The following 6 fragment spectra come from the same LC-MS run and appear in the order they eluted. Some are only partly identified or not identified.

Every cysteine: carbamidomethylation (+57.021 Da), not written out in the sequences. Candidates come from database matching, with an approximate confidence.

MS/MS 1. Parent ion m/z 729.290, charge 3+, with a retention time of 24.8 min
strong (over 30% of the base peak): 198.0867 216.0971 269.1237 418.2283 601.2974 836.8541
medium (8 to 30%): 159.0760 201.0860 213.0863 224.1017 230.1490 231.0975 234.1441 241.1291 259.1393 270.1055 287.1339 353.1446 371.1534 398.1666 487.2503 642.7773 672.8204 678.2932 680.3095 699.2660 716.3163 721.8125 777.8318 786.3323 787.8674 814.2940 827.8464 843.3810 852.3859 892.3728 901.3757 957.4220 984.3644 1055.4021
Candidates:
1. AGSAETESATKAS[Phospho]TDNS[Phospho]PSSK (favoured)
2. AGSAETESAT[Phospho]KASTDNS[Phospho]PSSK (outside chance)
3. AGSAETESATKAST[Phospho]DNS[Phospho]PSSK (outside chance)
Localization is not certain.
Peak labels for the leading candidate: internal SA = 159.0760, b3-H2O = 198.0867, internal AE = 201.0860, internal ET-H2O = 213.0863, b3 = 216.0971, internal TK = 230.1490, internal ET = 231.0975, y2 = 234.1441, a4 = 259.1393, b4-H2O = 269.1237, b4 = 287.1339, b5-H2O = 398.1666, y4 = 418.2283, y5-H3PO4 = 487.2503, y6-H3PO4 = 601.2974, y12-H3PO4(2+) = 642.7773, y13-H3PO4(2+) = 678.2932, y6 = 699.2660, y7-H3PO4 = 716.3163, y14-H3PO4(2+) = 721.8125, y7 = 814.2940, y16-H3PO4(2+) = 836.8541, y17-H3PO4(2+) = 901.3757, y9-H3PO4 = 984.3644, y10-H3PO4 = 1055.4021

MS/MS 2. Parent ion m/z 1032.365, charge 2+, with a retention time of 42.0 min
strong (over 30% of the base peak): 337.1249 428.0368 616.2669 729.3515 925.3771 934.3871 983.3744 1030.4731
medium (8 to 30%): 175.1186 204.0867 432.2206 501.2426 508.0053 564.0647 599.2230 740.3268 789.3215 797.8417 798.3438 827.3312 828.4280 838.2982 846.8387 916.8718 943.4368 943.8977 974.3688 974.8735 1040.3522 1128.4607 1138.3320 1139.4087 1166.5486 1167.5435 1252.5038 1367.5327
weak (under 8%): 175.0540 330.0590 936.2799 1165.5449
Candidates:
1. ASDDS[Phospho]NEHSDVIDS[Phospho]QER (probable)
2. AS[Phospho]DDSNEHSDVIDS[Phospho]QER (outside chance)
Localization is not certain.
Peak labels for the leading candidate: y1 = 175.1186, y3 = 432.2206, y4-H3PO4 = 501.2426, y4 = 599.2230, y5-H3PO4 = 616.2669, y6-H3PO4 = 729.3515, y13-H3PO4(2+) = 789.3215, y6 = 827.3312, y7-H3PO4 = 828.4280, y13(2+) = 838.2982, y14-H3PO4(2+) = 846.8387, b8 = 936.2799, y8-H3PO4 = 943.4368, precursor-H3PO4(2+) = 983.3744, y9-H3PO4 = 1030.4731, b10-H3PO4 = 1040.3522, y9 = 1128.4607, b10 = 1138.3320, b11-H3PO4 = 1139.4087, y10-H3PO4 = 1167.5435, b12-H3PO4 = 1252.5038, b13-H3PO4 = 1367.5327

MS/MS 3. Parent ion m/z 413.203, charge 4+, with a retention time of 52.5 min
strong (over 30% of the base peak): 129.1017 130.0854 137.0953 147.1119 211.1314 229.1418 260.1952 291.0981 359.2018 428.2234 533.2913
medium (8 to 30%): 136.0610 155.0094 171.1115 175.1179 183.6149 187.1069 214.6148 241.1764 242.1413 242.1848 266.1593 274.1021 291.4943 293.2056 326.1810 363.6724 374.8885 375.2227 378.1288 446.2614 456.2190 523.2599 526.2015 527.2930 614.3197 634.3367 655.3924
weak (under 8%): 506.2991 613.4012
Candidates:
1. HKGAEKS[Phospho]PTTSADLK (probable)
2. HKGAEKSPT[Phospho]TSADLK (outside chance)
Localization is not certain.
Peak labels for the leading candidate: y1-H2O = 129.1017, y1-NH3 = 130.0854, y1 = 147.1119, y2-H2O = 242.1848, y2 = 260.1952, b2 = 266.1593, internal SAD = 274.1021, b6(2+) = 326.1810, y3 = 375.2227, y4 = 446.2614, b5 = 523.2599, y5 = 533.2913, y6 = 634.3367

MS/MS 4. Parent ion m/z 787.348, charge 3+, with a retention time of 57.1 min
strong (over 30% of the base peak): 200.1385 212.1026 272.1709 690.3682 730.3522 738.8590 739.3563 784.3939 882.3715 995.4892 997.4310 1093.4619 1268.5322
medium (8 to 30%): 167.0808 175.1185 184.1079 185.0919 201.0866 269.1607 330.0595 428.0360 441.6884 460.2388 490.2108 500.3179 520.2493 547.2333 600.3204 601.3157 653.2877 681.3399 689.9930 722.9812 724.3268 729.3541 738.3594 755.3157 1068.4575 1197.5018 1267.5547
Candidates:
1. EHASIDAQSGAEAPNPSTSAS[Phospho]PR (uncertain)
2. EHASIDAQSGAEAPNPSTS[Phospho]ASPR (outside chance)
3. EHASIDAQSGAEAPNPST[Phospho]SASPR (outside chance)
4. EHASIDAQSGAEAPNPS[Phospho]TSASPR (outside chance)
Localization is not certain.
Peak labels for the leading candidate: internal PS-H2O = 167.0808, y1 = 175.1185, internal PN-CO = 184.1079, internal PS = 185.0919, internal AE = 201.0866, internal PN = 212.1026, y2 = 272.1709, y8(2+) = 441.6884, b10-NH3(2+) = 490.2108, b5-H2O = 520.2493, y10(2+) = 547.2333, b6 = 653.2877, b7 = 724.3268, y8-H3PO4 = 784.3939, y8 = 882.3715, y10-H3PO4 = 995.4892, y10 = 1093.4619, b13 = 1267.5547

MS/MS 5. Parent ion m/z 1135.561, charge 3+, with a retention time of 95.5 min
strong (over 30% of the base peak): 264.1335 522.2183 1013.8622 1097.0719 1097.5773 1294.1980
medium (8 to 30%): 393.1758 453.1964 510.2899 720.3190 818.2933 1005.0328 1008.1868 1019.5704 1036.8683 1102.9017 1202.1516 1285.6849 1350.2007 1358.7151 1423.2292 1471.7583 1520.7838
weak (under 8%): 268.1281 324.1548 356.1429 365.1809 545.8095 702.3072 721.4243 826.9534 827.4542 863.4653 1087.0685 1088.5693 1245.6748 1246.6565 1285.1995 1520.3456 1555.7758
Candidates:
1. TPS[Phospho]PPEEPSPLPSPTASPNHTLAPASPAPARPR (uncertain)
2. T[Phospho]PSPPEEPSPLPSPTASPNHTLAPASPAPARPR (uncertain)
Localization is not certain.
Peak labels for the leading candidate: b3-H3PO4 = 268.1281, internal PPE = 324.1548, internal PEE = 356.1429, b4-H3PO4 = 365.1809, internal PPEE = 453.1964, y10(2+) = 510.2899, y11(2+) = 545.8095, b7-H3PO4 = 720.3190, b7 = 818.2933, y16(2+) = 826.9534, y16(2+) M+1 = 827.4542, y20(2+) = 1005.0328, y30(3+) = 1013.8622, y10 = 1019.5704, y22-NH3(2+) = 1088.5693, y22(2+) = 1097.0719, y22(2+) M+1 = 1097.5773, precursor-H3PO4(3+) = 1102.9017, y24(2+) = 1202.1516, y25(2+) = 1245.6748, y26-H2O(2+) = 1285.1995, y26-NH3(2+) = 1285.6849, y26(2+) = 1294.1980, y27-NH3(2+) = 1350.2007, y27(2+) = 1358.7151, y28(2+) = 1423.2292, y29(2+) = 1471.7583

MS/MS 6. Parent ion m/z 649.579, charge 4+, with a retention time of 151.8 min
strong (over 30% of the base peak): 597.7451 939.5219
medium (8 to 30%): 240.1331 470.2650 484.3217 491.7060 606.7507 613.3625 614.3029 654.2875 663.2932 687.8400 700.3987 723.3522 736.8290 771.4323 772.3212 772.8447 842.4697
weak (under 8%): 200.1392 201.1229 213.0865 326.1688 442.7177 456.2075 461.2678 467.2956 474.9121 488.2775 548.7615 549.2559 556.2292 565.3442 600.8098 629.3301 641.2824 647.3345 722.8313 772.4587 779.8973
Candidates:
1. RRGSSGS[Phospho]VDETLFALPAASEPVIR (uncertain)
2. RRGS[Phospho]SGSVDETLFALPAASEPVIR (outside chance)
3. RRGSS[Phospho]GSVDETLFALPAASEPVIR (outside chance)
Localization is not certain.
Peak labels for the leading candidate: internal PAA = 240.1331, internal EPV = 326.1688, b9-H3PO4(2+) = 442.7177, internal PAASE = 456.2075, y4-NH3 = 467.2956, y9(2+) = 470.2650, y4 = 484.3217, b9(2+) = 491.7060, b10(2+) = 556.2292, b11-H2O(2+) = 597.7451, b11(2+) = 606.7507, y5 = 613.3625, b12-H3PO4(2+) = 614.3029, b12-H2O(2+) = 654.2875, b12(2+) = 663.2932, b13-H3PO4(2+) = 687.8400, y6 = 700.3987, b14-H3PO4(2+) = 723.3522, b13(2+) = 736.8290, y7 = 771.4323, b15-H3PO4(2+) = 779.8973, y8 = 842.4697, y9 = 939.5219

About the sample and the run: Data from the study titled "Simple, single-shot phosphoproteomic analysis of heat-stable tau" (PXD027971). Species in the dataset: Macaca mulatta and Rattus norvegicus. The sample: material: dorsolateral prefrontal cortex; time: 28.6 years of age; age group: aged; extract: heat-stable fraction, TiO2 phosphopeptide enrichment. The protein sample was treated with trypsin for digestion. MS/MS acquired on Q Exactive.